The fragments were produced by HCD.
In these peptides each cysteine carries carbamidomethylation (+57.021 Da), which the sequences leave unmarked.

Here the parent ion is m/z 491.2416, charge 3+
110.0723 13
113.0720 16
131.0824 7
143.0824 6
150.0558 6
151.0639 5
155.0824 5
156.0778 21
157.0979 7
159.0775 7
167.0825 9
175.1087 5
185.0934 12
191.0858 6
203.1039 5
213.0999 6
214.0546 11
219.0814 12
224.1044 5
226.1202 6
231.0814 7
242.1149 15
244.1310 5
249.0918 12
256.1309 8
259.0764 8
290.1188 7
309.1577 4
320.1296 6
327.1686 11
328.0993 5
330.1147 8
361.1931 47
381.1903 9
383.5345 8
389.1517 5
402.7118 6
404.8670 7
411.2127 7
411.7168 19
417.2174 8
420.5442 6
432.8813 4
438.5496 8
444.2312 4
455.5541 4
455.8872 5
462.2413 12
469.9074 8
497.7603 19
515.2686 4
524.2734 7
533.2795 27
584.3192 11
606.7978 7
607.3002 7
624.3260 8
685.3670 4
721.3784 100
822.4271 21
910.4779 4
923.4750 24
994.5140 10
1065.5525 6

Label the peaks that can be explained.
imm H = 110.0723; a2 = 131.0824; int(AA) = 143.0824; y1 = 156.0778; int(PS-CO) = 157.0979; b2 = 159.0775; int(PS-H2O) = 167.0825; int(TT-CO) = 175.1087; int(PS) = 185.0934; int(M[Oxidation]A-CO) = 191.0858; int(TT) = 203.1039; y2 = 213.0999; int(M[Oxidation]A) = 219.0814; int(PAG) = 226.1202; int(TM[Oxidation]-H2O) = 231.0814; b3-H2O = 242.1149; int(AAT) = 244.1310; int(TM[Oxidation]) = 249.0918; int(M[Oxidation]AA) = 290.1188; int(TM[Oxidation]A) = 320.1296; y7++ = 361.1931; y4 = 381.1903; b4-H2O = 389.1517; y8-H2O++ = 402.7118; y12+++ = 404.8670; y8++ = 411.7168; y13+++ = 438.5496; y9++ = 462.2413; parent-CH4SO+++ = 469.9074; y10++ = 497.7603; y11-H2O++ = 524.2734; y11++ = 533.2795; y12++ = 606.7978; y6-NH3 = 607.3002; y6 = 624.3260; y7 = 721.3784; y8 = 822.4271; y9 = 923.4750; y10 = 994.5140; y11 = 1065.5525

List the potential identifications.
{"ASTM[Oxidation]AATTPSRPAGH": 0.99}